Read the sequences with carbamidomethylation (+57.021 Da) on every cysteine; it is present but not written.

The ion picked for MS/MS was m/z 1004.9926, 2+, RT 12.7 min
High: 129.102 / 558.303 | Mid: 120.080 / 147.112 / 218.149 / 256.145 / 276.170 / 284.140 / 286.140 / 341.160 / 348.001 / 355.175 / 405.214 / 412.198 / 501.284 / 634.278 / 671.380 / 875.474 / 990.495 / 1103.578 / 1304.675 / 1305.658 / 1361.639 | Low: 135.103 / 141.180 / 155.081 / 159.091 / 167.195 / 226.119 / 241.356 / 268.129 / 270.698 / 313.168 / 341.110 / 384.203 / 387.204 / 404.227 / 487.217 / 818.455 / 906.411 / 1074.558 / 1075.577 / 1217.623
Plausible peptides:
1. FKENDASNIDGFLGPWAK (very high, 99%)
Intensity explained: 85%
Bond coverage: 15 of 17
Annotated peaks: 120.080 -> Imm-F | 129.102 -> y1-H2O | 147.112 -> y1 | 155.081 -> int(GP) | 159.091 -> Imm-W | 218.149 -> y2 | 256.145 -> int(PW-CO) | 276.170 -> b2 | 284.140 -> int(PW) | 286.140 -> int(IDG) | 341.160 -> int(GPW) | 355.175 -> int(PWA) | 387.204 -> b3-H2O | 404.227 -> y3 | 405.214 -> b3 | 412.198 -> int(GPWA) | 501.284 -> y4 | 558.303 -> y5 | 634.278 -> b5 | 671.380 -> y6 | 818.455 -> y7 | 875.474 -> y8 | 906.411 -> b8 | 990.495 -> y9 | 1103.578 -> y10 | 1217.623 -> y11 | 1304.675 -> y12

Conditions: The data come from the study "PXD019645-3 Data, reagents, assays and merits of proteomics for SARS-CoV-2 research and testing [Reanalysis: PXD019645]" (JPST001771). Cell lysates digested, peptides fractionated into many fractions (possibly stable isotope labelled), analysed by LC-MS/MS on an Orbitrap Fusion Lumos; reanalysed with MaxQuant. Experimental condition: material: cells. The peptides result from digestion with trypsin. Instrument = Orbitrap Fusion Lumos.